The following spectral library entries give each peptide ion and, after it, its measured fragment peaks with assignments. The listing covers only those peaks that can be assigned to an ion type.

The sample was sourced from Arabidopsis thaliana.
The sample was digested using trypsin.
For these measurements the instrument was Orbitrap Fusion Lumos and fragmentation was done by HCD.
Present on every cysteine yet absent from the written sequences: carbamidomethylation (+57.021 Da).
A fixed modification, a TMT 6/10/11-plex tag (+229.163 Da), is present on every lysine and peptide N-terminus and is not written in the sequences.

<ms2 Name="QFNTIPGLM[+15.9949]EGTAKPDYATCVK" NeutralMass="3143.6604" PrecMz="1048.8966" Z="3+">
<mz_array>230.171 330.234 358.230 376.277 475.345 505.299 619.342 635.376 692.394 720.390 736.426 770.435 770.938 789.449 805.479 807.463 815.463 833.474 884.990 885.493 970.525 1027.560 1124.608 1125.109 1156.604 1157.109 1182.605</mz_array>
<intensity_array>76 16 38 33 14 21 21 17 17 72 15 13 14 11 30 18 17 93 12 18 39 17 41 100 15 38 80</intensity_array>
<label>"intact tag" "a1+" "b1+" "y1+" "y2+" "b2+" "b3+" "y3+" "a4+" "b4+" "y4+" "y9++" "y9++ isotope" "y5-H2O+" "a5+" "y5+" "b5-H2O+" "b5+" "y12++" "y12++ isotope" "y6+" "p-CH4SO+++" "y17-CH4SO++" "y17-CH4SO++ isotope" "y17++" "y17++ isotope" "y8+"</label>
</ms2>
Reliability: 98%

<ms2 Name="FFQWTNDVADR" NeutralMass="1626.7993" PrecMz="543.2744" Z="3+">
<mz_array>120.081 159.092 175.119 230.077 230.171 273.120 290.147 331.126 344.157 349.245 361.184 377.239 460.252 496.314 524.308 575.280 624.372 652.367 672.296 689.322 773.345 790.370 838.446 976.449</mz_array>
<intensity_array>10 75 37 6 13 6 6 6 7 8 33 35 45 8 53 28 18 100 13 60 9 38 14 11</intensity_array>
<label>"imm(F)" "imm(W)" "y1+" "internal ND" "intact tag" "y2-NH3+" "y2+" "internal TND" "y3-NH3+" "a1+" "y3+" "b1+" "y4+" "a2+" "b2+" "y5+" "a3+" "b3+" "y6-NH3+" "y6+" "y7-NH3+" "y7+" "b4+" "y8+"</label>
</ms2>
Reliability: 99%

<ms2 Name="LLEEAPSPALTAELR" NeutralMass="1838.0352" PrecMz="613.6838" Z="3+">
<mz_array>141.102 157.097 169.097 175.119 185.092 230.170 288.203 343.255 435.757 456.340 488.284 585.383 589.332 702.416 714.425 757.467 773.453 785.463 870.506 957.538 969.546 1054.591</mz_array>
<intensity_array>11 12 17 17 13 23 21 13 24 16 11 37 43 41 97 12 32 100 71 22 20 25</intensity_array>
<label>"internal AP-CO" "internal PS-CO" "internal AP" "y1+" "internal PS" "intact tag" "y2+" "b1+" "y8++" "b2+" "y4+" "b3+" "y5+" "y6+" "b4+" "a5+" "y7+" "b5+" "y8+" "y9+" "b7+" "y10+"</label>
</ms2>
Reliability: 90%